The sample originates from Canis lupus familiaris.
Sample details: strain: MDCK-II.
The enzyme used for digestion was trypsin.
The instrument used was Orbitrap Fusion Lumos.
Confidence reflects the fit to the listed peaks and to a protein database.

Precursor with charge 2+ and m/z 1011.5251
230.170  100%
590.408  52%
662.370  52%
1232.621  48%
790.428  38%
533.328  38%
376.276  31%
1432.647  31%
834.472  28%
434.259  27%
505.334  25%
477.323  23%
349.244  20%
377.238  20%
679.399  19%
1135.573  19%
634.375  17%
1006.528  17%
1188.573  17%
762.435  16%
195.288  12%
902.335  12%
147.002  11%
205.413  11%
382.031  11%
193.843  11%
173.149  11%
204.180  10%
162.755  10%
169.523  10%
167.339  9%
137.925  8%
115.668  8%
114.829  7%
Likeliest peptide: (tmt)-FGVEQPEGDEDLTK(tmt) (confidence 99%)
Chemical formula: C83[13C]8H142N18[15N]2O31; Monoisotopic mass: 2021.0359 Da; Precursor error: -0.1 ppm; Share of listed intensity explained: 79%; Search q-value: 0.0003; Protein match: DNA-directed RNA polymerase subunit (POLR2A, A0A8C0NBD0); Protein positions: 164-177; Protein's organism: Canis lupus; Order not fixed by the main ion series: G8-D9, E10-D11
Assignments: 230.170 intact tag | 349.244 a1 | 376.276 y1 | 377.238 b1 | 434.259 b2 | 477.323 y2 | 505.334 a3 | 533.328 b3 | 590.408 y3 | 634.375 a4 | 662.370 b4 | 762.435 a5 | 790.428 b5 | 834.472 y5 | 1006.528 y7 | 1135.573 y8 | 1188.573 b9 | 1232.621 y9 | 1432.647 b11